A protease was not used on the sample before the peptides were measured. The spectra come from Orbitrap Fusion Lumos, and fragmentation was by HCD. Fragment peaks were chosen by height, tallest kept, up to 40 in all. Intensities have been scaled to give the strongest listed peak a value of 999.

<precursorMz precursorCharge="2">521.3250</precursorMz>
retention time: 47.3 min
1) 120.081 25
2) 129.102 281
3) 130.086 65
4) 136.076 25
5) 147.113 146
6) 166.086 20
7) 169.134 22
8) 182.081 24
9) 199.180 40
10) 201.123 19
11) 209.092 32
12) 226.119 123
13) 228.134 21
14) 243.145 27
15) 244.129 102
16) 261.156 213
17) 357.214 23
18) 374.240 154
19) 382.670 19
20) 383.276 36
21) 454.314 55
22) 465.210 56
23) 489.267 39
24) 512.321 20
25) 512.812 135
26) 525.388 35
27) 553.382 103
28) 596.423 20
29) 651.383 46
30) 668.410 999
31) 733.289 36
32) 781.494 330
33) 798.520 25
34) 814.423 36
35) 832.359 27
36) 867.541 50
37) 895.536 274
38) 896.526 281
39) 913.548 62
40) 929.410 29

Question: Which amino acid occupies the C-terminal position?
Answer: Lysine, i.e. K.

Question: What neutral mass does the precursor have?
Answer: That works out to 1040.635 Da: (m/z − 1.00728) × 2.

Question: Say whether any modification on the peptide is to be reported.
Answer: No, there is none to report.

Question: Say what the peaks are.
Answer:
- 147.113: y1 +K
- 261.156: y2 +N
- 374.240: y3 +I
- 489.267: y4 +D
- 383.276: b3 +RII
- 454.314: b4 +A
- 553.382: b5 +V
- 668.410: b6 +D
- 781.494: b7 +I
- 895.536: b8 +N
- 129.102: y1-H2O
- 130.086: y1-NH3
- 243.145: y2-H2O
- 244.129: y2-NH3
- 357.214: y3-NH3
- 651.383: b6-NH3
- 525.388: a5
- 867.541: a8
- 512.321: precursor-H2O^2
- 512.812: precursor-NH3^2
- 228.134: internal IN

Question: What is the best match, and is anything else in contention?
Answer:
* RIIAVDINK (prob. 0.99)

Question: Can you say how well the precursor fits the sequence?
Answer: The calculated m/z comes out at 521.3244, for an error of +1.2 ppm.

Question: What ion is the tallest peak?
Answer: The peak at m/z 668.410 is assigned to b6, which represents the first 6 residues (RIIAVD), charge 1+.